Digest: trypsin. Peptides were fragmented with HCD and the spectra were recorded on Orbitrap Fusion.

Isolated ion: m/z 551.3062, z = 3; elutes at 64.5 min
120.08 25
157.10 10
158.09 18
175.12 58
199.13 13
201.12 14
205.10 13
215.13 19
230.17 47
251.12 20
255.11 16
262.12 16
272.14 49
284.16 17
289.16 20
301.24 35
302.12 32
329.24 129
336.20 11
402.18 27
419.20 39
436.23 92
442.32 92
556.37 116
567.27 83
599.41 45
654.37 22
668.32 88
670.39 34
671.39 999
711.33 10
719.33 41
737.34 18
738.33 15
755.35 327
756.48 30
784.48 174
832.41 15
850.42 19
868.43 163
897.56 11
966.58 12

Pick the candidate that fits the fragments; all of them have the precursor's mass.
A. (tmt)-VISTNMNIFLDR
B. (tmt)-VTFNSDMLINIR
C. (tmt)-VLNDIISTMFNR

C
Matching the b and y ions to the spectrum gives 3 for A, 2 for B and 13 for C.

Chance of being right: 99%
Fragment assignments:
175.12 → y1
289.16 → y2
436.23 → y3
567.27 → y4
668.32 → y5
755.35 → y6
868.43 → y7
329.24 → b1
442.32 → b2
556.37 → b3
671.39 → b4
784.48 → b5
897.56 → b6
158.09 → y1-17
272.14 → y2-17
419.20 → y3-17
737.34 → y6-18
738.33 → y6-17
850.42 → y7-18
654.37 → b4-17
966.58 → b7-18
301.24 → a1
756.48 → a5
201.12 → internal IS
262.12 → internal FN
120.08 → immonium F
230.17 → tag ion